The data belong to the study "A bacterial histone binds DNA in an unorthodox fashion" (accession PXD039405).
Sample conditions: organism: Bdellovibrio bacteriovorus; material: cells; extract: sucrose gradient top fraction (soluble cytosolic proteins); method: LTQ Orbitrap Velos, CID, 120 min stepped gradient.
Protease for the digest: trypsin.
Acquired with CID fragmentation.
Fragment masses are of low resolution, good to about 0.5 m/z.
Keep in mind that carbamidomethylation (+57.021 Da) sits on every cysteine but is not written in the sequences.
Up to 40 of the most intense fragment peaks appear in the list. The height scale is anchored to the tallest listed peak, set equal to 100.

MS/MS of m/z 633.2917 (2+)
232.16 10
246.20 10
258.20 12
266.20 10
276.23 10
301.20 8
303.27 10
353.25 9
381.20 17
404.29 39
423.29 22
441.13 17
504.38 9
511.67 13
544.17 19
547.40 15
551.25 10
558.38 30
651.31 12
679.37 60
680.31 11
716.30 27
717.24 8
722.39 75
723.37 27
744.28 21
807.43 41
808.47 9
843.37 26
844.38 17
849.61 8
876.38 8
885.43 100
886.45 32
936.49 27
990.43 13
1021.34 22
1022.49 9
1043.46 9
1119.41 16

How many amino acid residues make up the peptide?
The peptide is 11 residues long.

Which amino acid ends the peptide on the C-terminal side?
Residue: lysine (K).

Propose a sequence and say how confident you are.
1. DGAHYAEVFEK (99%)

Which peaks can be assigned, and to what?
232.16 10 ?
246.20 10 ?
258.20 12 y2-H2O
266.20 10 ?
276.23 10 y2
301.20 8 ?
303.27 10 ?
353.25 9 ?
381.20 17 b4
404.29 39 ?
423.29 22 y3
441.13 17 ?
504.38 9 ?
511.67 13 y8^2
544.17 19 b5
547.40 15 y9^2
551.25 10 ?
558.38 30 ?
651.31 12 y5
679.37 60 ?
680.31 11 ?
716.30 27 a7
717.24 8 ?
722.39 75 y6
723.37 27 y6 isotope
744.28 21 b7
807.43 41 ?
808.47 9 ?
843.37 26 b8
844.38 17 b8 isotope
849.61 8 ?
876.38 8 ?
885.43 100 y7
886.45 32 y7 isotope
936.49 27 ?
990.43 13 b9
1021.34 22 ?
1022.49 9 y8
1043.46 9 ?
1119.41 16 b10

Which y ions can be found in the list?
y2, y3, y5, y6, y7, y8 and y9.